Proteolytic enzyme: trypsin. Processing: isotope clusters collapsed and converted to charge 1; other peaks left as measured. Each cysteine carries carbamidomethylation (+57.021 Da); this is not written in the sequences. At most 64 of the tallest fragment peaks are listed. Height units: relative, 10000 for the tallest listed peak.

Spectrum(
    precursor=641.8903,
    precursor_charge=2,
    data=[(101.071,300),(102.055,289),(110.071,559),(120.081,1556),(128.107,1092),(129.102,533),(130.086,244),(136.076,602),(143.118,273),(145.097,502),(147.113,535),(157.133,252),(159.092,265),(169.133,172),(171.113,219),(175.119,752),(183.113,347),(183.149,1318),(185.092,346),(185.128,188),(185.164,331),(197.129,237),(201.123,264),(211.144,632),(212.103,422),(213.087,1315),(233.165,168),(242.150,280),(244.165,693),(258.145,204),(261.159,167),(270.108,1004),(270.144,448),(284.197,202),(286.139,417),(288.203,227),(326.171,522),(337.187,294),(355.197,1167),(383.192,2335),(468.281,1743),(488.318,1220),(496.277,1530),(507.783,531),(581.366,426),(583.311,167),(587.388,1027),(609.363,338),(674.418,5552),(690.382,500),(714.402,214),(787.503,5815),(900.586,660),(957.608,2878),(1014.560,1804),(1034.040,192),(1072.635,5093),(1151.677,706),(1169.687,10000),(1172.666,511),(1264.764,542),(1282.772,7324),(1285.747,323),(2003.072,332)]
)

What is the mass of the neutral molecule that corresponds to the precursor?
1281.766 Da [(m/z − 1.00728) × 2].

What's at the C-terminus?
R (arginine).

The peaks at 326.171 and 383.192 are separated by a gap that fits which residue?
Gap of 57.021 observed, consistent with residue mass 57.021 for glycine (G).

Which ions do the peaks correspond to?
[(175.119, "y(1)"), (288.203, "y(2)"), (488.318, "y(4)"), (587.388, "y(5)"), (674.418, "y(6)"), (787.503, "y(7)"), (900.586, "y(8)"), (957.608, "y(9)"), (1072.635, "y(10)"), (1169.687, "y(11)"), (211.144, "b(2)"), (326.171, "b(3)"), (383.192, "b(4)"), (496.277, "b(5)"), (609.363, "b(6)"), (1151.677, "y(11)-H2O"), (183.149, "a(2)"), (355.197, "a(4)"), (468.281, "a(5)"), (581.366, "a(6)"), (1282.772, "precursor"), (143.118, "GL-CO internal"), (171.113, "GL internal"), (183.113, "LS-H2O internal"), (185.092, "PD-CO internal"), (201.123, "LS internal"), (213.087, "PD internal"), (270.108, "PDG internal"), (284.197, "GLL internal"), (286.139, "DGL internal"), (583.311, "PDGLLS internal")]

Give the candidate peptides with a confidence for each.
- LPDGLLSVSLLR | confident

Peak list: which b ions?
b2, b3, b4, b5 and b6.

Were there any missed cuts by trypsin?
None.

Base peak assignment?
The peak at m/z 1169.687 is y(11): the last 11 residues (PDGLLSVSLLR), charge 1+.